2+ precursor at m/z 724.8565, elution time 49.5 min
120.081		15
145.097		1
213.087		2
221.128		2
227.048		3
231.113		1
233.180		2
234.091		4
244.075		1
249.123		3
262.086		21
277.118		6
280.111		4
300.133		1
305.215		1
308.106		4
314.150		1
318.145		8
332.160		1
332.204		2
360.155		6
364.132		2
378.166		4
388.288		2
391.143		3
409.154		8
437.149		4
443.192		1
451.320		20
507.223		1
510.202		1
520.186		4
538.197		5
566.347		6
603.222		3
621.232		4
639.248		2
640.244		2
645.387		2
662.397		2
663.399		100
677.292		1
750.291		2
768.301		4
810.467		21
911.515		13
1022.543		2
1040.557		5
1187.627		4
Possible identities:
- TC(+57.02)FETFPDK(+304.21): high
PTMs: carbamidomethylation on C2 and a TMTpro tag on K9
Elemental formula: C59[13C]7H98N12[15N]2O20S
Calculated mass: 1447.6978 Da
Precursor mass error: +0.4 ppm
Share of listed intensity explained: 89%
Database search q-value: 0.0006
Taxon: Mus musculus
Order not shown by the fragments: T1-C2
Interpreted peaks: 663.399 (y3), 810.467 (y4), 262.086 (b2), 451.320 (y1), 120.081 (imm F), 911.515 (y5), 409.154 (b3), 277.118 (int. FE), 566.347 (y2), 360.155 (int. FPD), 538.197 (b4), 1040.557 (y6), 437.149 (int. C(+57.02)FE), 378.166 (int. FET), 1187.627 (y7), 621.232 (b5-H2O), 520.186 (b4-H2O), 308.106 (int. C(+57.02)F), 280.111 (int. C(+57.02)F-CO), 234.091 (a2), 768.301 (b6-H2O), 249.123 (int. TF), 391.143 (b3-H2O), 221.128 (int. TF-CO), 213.087 (int. PD), 639.248 (b5), 1022.543 (y6-H2O), 645.387 (y3-H2O), 305.215 (whole tag), 510.202 (a4), 231.113 (int. TF-H2O), 244.075 (b2-H2O)

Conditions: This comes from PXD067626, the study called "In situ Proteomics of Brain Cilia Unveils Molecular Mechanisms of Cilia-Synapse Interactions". organism=Mus musculus. Sample conditions: extract: streptavidin-enriched biotinylated proteins; fraction: fraction 2. Peptides were generated by digestion with trypsin. Dissociation method: HCD.